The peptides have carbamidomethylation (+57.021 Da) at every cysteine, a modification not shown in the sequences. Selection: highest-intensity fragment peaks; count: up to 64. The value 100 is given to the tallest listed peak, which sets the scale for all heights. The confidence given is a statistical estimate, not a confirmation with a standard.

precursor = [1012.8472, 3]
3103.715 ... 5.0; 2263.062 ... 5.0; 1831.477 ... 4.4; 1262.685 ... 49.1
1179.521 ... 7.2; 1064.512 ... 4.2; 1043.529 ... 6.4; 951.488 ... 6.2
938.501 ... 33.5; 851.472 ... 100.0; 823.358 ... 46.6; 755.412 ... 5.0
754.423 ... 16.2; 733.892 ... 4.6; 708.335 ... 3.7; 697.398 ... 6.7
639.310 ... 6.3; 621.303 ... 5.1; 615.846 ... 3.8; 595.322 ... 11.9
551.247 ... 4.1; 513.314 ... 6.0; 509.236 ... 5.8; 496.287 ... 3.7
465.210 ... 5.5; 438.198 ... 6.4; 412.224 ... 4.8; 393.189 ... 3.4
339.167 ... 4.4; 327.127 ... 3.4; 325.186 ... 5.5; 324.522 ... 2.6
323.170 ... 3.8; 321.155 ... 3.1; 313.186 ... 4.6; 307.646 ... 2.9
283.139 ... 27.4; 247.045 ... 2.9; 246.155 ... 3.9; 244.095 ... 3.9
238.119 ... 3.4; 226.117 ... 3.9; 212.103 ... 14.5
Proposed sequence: ALQPGQPGTTPPQDAAQDPNLSPGPSPAVAR at M+1
Certainty: fairly high, 85%
PTMs: none | Molecular formula: C130H207N39O45 | Matched intensity: 70% | Bond coverage: 10 of 30 | From protein: 11-beta-hydroxysteroid dehydrogenase type 2 (HSD11B2, P80365) | Residues: 375-405 | Precursor neutral mass: 3035.520 Da (M+1 peak) | Stretches of unproven order: A1-Q3, P4-Q6, P7-T10, P11-D18, P19-L21, P25-S26, P27-V29, A30-R31
Assigned peaks:
- 246.16: y2
- 513.31: y5
- 697.40: y7
- 754.42: y8
- 851.47: y9
- 938.50: y10
- 1262.69: y13
- 313.19: b3
- 595.32: b6
- 951.49: b10
- 496.29: y5-NH3
- 212.10: internal PN
- 226.12: internal QP
- 244.10: internal QD
- 283.14: internal QPG
- 323.17: internal PPQ
- 325.19: internal PNL
- 327.13: internal DPN
- 339.17: internal SPGP
- 438.20: internal PPQD
- 509.24: internal PPQDA

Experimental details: Biological source: Homo sapiens. Conditions of this sample: material: colon mucosa biopsy; clinical group: rheumatoid arthritis, gastrointestinal healthy; method: label-free LC-MS/MS, Q Exactive Plus, positive DDA. The sample was digested using trypsin. Fragmentation was carried out by HCD.